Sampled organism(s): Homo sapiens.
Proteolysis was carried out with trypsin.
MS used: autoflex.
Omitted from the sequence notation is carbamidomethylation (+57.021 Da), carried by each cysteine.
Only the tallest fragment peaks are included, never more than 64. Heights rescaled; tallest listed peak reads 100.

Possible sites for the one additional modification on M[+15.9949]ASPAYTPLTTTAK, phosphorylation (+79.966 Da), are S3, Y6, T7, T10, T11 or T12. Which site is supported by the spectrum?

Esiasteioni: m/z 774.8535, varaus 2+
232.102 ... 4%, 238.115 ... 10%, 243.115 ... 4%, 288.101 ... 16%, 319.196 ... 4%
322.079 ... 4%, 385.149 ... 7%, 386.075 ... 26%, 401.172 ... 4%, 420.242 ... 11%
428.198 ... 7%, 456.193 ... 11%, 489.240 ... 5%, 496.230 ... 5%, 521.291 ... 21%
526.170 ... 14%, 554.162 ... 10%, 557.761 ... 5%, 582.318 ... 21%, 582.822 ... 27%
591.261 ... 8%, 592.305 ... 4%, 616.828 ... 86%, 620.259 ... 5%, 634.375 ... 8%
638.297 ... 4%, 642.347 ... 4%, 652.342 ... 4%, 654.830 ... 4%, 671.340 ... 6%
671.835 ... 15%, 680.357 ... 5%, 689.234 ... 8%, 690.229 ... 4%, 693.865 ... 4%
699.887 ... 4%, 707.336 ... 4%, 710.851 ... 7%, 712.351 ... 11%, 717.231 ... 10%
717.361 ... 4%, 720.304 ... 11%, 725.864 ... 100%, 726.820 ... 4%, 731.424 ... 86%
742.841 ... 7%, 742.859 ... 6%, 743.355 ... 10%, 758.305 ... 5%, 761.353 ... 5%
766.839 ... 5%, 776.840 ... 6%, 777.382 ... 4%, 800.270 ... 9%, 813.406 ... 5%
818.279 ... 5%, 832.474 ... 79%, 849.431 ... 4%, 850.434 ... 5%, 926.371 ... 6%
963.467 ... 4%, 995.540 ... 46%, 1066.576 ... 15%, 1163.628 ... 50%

The observation of b3 at 386.075, y9 at 995.540 and y11 at 1163.628 is consistent with S3 and inconsistent with Y6. Evidence: y8 at 832.474, y9 at 995.540 and y11 at 1163.628. Fits S3. Does not fit T7. Take y7 at 731.424, y8 at 832.474 and y11 at 1163.628: this evidence fits S3 and not T10. S3 bears the modification, and the peptide is M[+15.9949]AS[+79.9663]PAYTPLTTTAK.

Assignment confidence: 99%
Fragment ions:
- p-H3PO4++, 725.864
- y12-H3PO4++, 616.828
- y7, 731.424
- y8, 832.474
- y11, 1163.628
- y9, 995.540
- y11++ isotope, 582.822
- b3, 386.075
- y5, 521.291
- y11++, 582.318
- b3-H3PO4, 288.101
- y10, 1066.576
- a5, 526.170
- b5-H3PO4, 456.193
- y4, 420.242
- b7-H3PO4, 720.304
- b5, 554.162
- b6, 717.231
- b7-H2O, 800.270
- a6, 689.234
- y6, 634.375
- b4-H3PO4, 385.149
- b7, 818.279
- y13-H3PO4++, 652.342
- y3, 319.196
- b3-CH4SO, 322.079